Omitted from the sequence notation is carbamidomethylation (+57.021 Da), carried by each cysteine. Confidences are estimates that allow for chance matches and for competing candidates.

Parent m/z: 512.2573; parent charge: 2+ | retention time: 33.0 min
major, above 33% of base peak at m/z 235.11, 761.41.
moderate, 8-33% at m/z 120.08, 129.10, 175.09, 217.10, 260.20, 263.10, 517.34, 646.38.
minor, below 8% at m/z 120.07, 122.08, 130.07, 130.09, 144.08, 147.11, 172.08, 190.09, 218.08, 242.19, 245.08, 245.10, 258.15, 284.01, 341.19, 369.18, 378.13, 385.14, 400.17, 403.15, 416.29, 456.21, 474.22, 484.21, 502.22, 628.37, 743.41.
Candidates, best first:
  DFDETGVLK | secure
Modified residues: none
Theoretical neutral mass: 1022.4920 Da
Error: +7.8 ppm
Share of listed intensity explained: 75%
Bonds covered: 6 of 8
Protein match: Cytosolic 5'-nucleotidase 3A (NT5C3A, Q9H0P0)
Location: 232-240
Species: Homo sapiens
Matched peaks: 147.11 is y1, 260.20 is y2, 416.29 is y4, 517.34 is y5, 646.38 is y6, 761.41 is y7, 263.10 is b2, 378.13 is b3, 129.10 is y1-H2O, 130.09 is y1-NH3, 242.19 is y2-H2O, 628.37 is y6-H2O, 245.10 is b2-H2O, 235.11 is a2, 245.08 is internal-DE, 258.15 is internal-TGV, 403.15 is internal-DETG, 120.08 is imm. F

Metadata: Sampled organism(s): Homo sapiens. Fragmented using HCD.